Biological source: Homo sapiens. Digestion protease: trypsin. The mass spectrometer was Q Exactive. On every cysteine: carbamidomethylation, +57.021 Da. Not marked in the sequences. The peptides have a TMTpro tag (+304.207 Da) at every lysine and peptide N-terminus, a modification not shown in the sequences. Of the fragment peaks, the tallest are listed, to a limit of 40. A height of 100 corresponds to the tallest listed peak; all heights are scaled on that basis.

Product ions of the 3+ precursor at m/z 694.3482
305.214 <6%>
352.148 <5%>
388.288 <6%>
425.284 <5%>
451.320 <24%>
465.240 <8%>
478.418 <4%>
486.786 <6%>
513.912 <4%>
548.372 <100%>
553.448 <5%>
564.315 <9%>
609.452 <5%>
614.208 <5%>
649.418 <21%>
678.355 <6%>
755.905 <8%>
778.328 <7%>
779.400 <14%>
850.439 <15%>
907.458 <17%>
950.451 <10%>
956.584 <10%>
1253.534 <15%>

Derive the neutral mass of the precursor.
(m/z − 1.00728) × 3 = 2080.023 Da.

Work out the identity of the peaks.
451.320 [y1 +K], 548.372 [y2 +P], 649.418 [y3 +T], 465.240 [b1 +C], 564.315 [b2 +V], 678.355 [b4 +GG], 779.400 [b5 +T], 850.439 [b6 +A], 907.458 [b7 +G], 352.148 [internal-SYT], 305.214 [tag ion]

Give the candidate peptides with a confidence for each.
1. CVGGTAGCDSYTPK	99%